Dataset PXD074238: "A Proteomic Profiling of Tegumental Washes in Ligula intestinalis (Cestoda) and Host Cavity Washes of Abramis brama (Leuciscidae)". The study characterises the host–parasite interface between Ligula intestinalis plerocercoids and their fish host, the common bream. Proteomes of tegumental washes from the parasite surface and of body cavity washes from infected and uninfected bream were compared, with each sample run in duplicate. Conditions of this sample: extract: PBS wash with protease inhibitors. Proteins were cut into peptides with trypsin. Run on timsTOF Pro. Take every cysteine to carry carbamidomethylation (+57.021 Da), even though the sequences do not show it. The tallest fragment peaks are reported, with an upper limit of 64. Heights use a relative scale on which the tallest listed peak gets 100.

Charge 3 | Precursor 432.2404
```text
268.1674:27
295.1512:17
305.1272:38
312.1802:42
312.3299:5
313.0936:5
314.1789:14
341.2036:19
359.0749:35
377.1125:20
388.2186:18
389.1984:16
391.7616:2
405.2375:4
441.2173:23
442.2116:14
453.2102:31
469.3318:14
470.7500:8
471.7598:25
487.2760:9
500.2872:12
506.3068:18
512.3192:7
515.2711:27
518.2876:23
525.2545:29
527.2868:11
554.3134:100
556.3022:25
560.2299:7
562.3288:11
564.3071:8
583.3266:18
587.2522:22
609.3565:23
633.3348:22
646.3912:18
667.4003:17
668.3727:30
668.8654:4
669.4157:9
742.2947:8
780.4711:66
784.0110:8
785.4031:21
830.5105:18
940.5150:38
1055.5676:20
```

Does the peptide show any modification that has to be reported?
No, there is none to report.

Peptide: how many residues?
Residue count: 11.

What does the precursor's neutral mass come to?
Subtract 1.00728 from the m/z and multiply the result by 3: 1293.699 Da.

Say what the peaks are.
y2 at 312.1802; y3 at 441.2173; y4 at 554.3134; y5 at 667.4003; y6 at 780.4711; y7 at 940.5150; y7++ at 470.7500; y8++ at 527.2868; b5 at 515.2711; y2-NH3 at 295.1512; y8-H2O++ at 518.2876; a5 at 487.2760

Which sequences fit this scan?
1. LGALCLLLEHR (90%)

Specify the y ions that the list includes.
y2, y3, y4, y5, y6, y7 and y8.

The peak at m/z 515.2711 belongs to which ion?
The ion b5 gives the peak at m/z 515.2711; it corresponds to the first 5 residues (LGALC), charge 1+.

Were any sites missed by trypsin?
It has none.

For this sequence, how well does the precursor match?
Computed m/z 432.2482, giving -18.0 ppm error.